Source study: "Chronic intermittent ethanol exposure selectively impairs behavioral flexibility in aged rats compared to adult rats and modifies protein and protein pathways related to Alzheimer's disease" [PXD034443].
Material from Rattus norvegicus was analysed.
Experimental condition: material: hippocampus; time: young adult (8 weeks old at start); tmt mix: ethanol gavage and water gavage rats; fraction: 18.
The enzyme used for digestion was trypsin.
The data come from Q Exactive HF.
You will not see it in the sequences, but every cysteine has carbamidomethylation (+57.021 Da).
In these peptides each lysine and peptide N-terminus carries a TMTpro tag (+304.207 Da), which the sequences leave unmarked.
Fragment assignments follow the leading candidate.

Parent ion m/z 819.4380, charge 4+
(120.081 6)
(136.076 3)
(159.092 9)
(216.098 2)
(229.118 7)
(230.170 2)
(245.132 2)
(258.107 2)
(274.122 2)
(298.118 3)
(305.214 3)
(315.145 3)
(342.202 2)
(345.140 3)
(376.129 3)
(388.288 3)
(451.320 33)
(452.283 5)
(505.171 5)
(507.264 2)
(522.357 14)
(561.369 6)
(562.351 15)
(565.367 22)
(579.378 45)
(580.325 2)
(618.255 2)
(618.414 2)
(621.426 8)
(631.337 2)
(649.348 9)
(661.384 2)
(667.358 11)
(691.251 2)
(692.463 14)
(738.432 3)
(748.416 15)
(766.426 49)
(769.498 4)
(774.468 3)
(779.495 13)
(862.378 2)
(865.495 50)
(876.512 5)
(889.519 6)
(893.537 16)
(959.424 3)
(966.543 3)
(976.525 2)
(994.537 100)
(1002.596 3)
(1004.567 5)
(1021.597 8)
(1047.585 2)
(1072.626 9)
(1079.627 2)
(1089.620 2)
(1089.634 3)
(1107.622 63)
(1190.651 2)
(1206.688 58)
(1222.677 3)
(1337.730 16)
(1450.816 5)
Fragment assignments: 451.320 y1+ +K | 579.378 y2+ +Q | 692.463 y3+ +I | 779.495 y4+ +S | 893.537 y5+ +N | 1021.597 y6+ +Q | 580.325 b3+ +SST | 667.358 b4+ +S | 766.426 b5+ +V | 865.495 b6+ +V | 994.537 b7+ +E | 1107.622 b8+ +L | 1206.688 b9+ +V | 1337.730 b10+ +M | 1450.816 b11+ +L | 561.369 y2-H2O+ | 562.351 y2-NH3+ | 876.512 y5-NH3+ | 1004.567 y6-NH3+ | 1190.651 y7-NH3+ | 649.348 b4-H2O+ | 748.416 b5-H2O+ | 976.525 b7-H2O+ | 1089.620 b8-H2O+ | 738.432 a5+ | 966.543 a7+ | 1079.627 a8+ | 216.098 int. SQ | 229.118 int. VE | 245.132 int. ML | 258.107 int. QE | 274.122 int. LC | 315.145 int. WQ | 342.202 int. VEL | 345.140 int. SQE | 376.129 int. CSQ | 505.171 int. CSQE | 159.092 immonium W | 305.214 cleaved tag
Suggested sequence: SSTSVVELVMLLCSQEWQNSIQK
Probability correct: 0.99
Intensity explained: 84%
Cleavages seen: 15 of 22
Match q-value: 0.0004
Protein: Neurobeachin (Nbea, A0A8I6AP41)
Position in protein: 1921-1943
Protein's organism: Rattus norvegicus
Order not shown by the fragments: S1-T3, L12-W17